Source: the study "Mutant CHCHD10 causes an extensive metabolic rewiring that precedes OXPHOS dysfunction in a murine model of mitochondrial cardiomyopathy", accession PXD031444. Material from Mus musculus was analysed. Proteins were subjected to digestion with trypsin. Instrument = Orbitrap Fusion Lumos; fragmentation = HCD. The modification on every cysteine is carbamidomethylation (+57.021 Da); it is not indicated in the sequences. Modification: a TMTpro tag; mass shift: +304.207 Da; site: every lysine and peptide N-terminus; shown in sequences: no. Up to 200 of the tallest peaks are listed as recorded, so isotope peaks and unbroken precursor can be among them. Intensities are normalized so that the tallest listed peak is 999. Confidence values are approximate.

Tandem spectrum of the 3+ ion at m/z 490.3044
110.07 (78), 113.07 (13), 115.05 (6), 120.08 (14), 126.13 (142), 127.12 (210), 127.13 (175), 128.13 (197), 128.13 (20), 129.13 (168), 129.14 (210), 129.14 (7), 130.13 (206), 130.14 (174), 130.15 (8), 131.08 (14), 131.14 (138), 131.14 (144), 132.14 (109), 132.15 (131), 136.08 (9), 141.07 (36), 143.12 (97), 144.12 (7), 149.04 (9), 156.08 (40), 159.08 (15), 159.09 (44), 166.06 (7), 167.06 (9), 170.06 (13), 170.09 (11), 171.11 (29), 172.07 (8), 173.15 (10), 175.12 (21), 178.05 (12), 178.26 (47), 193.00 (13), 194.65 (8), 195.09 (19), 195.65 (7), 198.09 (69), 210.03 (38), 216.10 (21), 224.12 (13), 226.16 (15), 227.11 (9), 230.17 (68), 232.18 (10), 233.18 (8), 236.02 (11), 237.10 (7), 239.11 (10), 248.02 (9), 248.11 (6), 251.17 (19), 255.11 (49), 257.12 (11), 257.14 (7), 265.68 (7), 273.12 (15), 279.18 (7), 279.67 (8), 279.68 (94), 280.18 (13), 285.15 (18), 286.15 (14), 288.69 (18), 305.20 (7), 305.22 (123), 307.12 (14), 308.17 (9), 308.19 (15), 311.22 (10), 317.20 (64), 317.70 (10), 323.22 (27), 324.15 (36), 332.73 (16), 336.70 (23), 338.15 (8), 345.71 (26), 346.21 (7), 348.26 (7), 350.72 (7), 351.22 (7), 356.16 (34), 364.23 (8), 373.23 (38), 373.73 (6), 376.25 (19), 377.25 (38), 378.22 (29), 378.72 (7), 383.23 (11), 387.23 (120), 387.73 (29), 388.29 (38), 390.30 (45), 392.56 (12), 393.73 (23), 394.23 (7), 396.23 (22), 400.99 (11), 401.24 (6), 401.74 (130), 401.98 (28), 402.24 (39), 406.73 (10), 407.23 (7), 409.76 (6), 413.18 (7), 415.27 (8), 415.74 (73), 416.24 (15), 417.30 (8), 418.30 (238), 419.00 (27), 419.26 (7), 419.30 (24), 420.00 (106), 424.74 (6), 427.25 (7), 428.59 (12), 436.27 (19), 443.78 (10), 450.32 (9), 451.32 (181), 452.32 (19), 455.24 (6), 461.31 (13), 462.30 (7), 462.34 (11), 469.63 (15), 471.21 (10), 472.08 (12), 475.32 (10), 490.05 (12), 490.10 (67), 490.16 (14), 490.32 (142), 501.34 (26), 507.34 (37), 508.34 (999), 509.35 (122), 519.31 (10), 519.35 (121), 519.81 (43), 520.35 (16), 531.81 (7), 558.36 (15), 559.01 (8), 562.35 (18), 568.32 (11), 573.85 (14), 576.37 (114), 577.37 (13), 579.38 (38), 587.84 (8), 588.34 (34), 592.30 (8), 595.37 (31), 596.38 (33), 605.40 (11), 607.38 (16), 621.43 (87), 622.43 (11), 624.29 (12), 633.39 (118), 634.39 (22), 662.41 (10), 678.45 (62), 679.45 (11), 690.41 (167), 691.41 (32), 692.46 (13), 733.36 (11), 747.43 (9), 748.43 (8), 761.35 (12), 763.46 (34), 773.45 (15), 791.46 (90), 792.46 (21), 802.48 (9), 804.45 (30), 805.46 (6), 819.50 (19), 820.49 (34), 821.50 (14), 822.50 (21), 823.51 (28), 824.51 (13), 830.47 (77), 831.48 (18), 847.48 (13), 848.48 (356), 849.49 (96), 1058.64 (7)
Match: ITGGGTGLGK
Posterior probability: 0.99
Theoretical neutral mass: 1467.8906 Da | Explained intensity: 66% | Backbone bonds with an ion: 9 of 9 | Protein match: 2,4-dienoyl-CoA reductase [(3E)-enoyl-CoA-producing], mitochondrial (Decr1, Q9CQ62) | Precursor neutral mass: 1467.891 Da | Stretches of unproven order: none
Explained peaks: internal GG = 115.05; tag reporter = 126.13; tag reporter = 127.12; tag reporter = 127.13; tag reporter = 128.13; tag reporter = 128.13; tag reporter = 129.13; tag reporter = 129.14; tag reporter = 129.14; tag reporter = 130.13; tag reporter = 130.14; tag reporter = 130.15; internal TG-CO = 131.08; tag reporter = 131.14; tag reporter = 131.14; tag reporter = 132.14; tag reporter = 132.15; internal TG-H2O = 141.07; internal GL-CO = 143.12; internal GL-CO M+1 = 144.12; internal TG = 159.08; internal GL = 171.11; internal GGG = 172.07; internal TGG-H2O = 198.09; internal TGG = 216.10; y1++ = 226.16; internal TGGG = 273.12; tag ion = 305.22; y3++ = 311.22; a1 = 390.30; y6-H2O++ = 409.76; b1 = 418.30; b1 M+1 = 419.30; y1 = 451.32; y1 M+1 = 452.32; b2-H2O = 501.34; y2 = 508.34; y2 M+1 = 509.35; b2 = 519.35; b2 M+1 = 520.35; b3-H2O = 558.36; b3 = 576.37; b3 M+1 = 577.37; a4 = 605.40; y3 = 621.43; y3 M+1 = 622.43; b4 = 633.39; b4 M+1 = 634.39; a5 = 662.41; y4 = 678.45; y4 M+1 = 679.45; b5 = 690.41; b5 M+1 = 691.41; a6 = 763.46; b6-H2O = 773.45; b6 = 791.46; b6 M+1 = 792.46; y6-NH3 = 819.50; a7 = 820.49; b7-H2O = 830.47; b7-H2O M+1 = 831.48; b7 = 848.48; b7 M+1 = 849.49